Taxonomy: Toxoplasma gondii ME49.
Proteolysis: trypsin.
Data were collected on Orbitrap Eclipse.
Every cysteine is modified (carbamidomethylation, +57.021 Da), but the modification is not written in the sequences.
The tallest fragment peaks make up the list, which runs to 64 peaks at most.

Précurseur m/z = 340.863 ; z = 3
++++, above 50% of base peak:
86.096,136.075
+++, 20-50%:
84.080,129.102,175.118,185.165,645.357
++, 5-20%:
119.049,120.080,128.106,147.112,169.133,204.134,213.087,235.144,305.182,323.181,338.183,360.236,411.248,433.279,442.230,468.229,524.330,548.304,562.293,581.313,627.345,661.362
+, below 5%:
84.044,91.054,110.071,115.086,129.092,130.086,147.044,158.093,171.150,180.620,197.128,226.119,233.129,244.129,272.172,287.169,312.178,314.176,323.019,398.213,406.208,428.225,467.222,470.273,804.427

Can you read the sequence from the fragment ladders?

At charge 3+, a precursor m/z of 340.863 gives a neutral mass of 1019.567 Da.

y series, C-terminal residue first, counted from water plus a proton (19.018):
y1 147.112: +128.094 = K
y2 204.134: +57.022 = G
y3 305.182: +101.048 = T
y4 433.279: +128.097 = K
y5 548.304: +115.025 = D
y6 645.357: +97.053 = P
Intact peptide (MH+) less the final y ion: 375.22 = an unread stretch

Sequence with mass gaps: (375.22 Da)PDKTGK.

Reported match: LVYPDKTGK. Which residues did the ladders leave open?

Gap 375.22 -> LVY (375.216)
Peptide mass: 1019.565 Da (calculated).

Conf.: 99%
Fragment ions:
mz,ion
84.080,imm. K-NH3
86.096,imm. L/I
129.102,y1-H2O
130.086,y1-NH3
136.075,imm. Y
147.112,y1
185.165,a2
204.134,y2
213.087,internal-PD
244.129,internal-DK
287.169,y3-H2O
305.182,y3
314.176,y6-H2O++
323.181,y6++
433.279,y4
442.230,internal-PDKT
548.304,y5
627.345,y6-H2O
645.357,y6